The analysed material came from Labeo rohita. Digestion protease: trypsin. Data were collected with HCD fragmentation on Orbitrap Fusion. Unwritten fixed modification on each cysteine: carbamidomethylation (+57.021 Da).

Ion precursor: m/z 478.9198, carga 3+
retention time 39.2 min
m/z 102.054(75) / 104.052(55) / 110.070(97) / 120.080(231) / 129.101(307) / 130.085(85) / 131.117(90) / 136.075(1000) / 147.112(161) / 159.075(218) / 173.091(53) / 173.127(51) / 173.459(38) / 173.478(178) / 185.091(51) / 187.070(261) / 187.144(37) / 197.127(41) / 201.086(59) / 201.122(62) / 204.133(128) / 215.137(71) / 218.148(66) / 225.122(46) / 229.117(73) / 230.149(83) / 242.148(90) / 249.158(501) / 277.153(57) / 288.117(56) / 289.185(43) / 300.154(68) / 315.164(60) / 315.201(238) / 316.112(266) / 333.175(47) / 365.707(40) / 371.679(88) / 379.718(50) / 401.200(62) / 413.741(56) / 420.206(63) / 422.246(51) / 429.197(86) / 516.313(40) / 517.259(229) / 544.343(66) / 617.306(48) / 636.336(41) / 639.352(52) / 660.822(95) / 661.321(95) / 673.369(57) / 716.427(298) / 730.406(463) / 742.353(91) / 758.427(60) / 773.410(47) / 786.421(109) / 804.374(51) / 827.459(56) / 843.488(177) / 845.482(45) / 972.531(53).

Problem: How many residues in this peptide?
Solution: The peptide is 13 residues long.

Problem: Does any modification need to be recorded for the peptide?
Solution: The answer is no.

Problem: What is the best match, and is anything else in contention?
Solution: {"YLDAEIGETKPAK": "99%"}

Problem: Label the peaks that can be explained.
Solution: 102.054 immonium E | 129.101 y1-H2O | 130.085 y1-NH3 | 136.075 immonium Y | 147.112 y1 | 159.075 int(DA-CO) | 173.091 int(AE-CO) | 187.070 int(DA) | 201.086 int(AE) | 201.122 y2-NH3 | 218.148 y2 | 229.117 int(LD) | 230.149 int(TK) | 249.158 a2 | 277.153 b2 | 288.117 int(GET) | 300.154 int(LDA) | 315.201 y3 | 316.112 int(DAE) | 365.707 y7 2+ | 401.200 int(IGET) | 422.246 y8 2+ | 429.197 int(LDAE) | 544.343 y5 | 636.336 y12 2+ | 730.406 y7 | 843.488 y8 | 972.531 y9
Apparently also in the isolation window: LSNRPAFMPSEGK [z=3] - 204.133 y2 | 315.164 b3 | 333.175 y3 | 420.206 y4 | 517.259 y5 | 639.352 b6 | 786.421 b7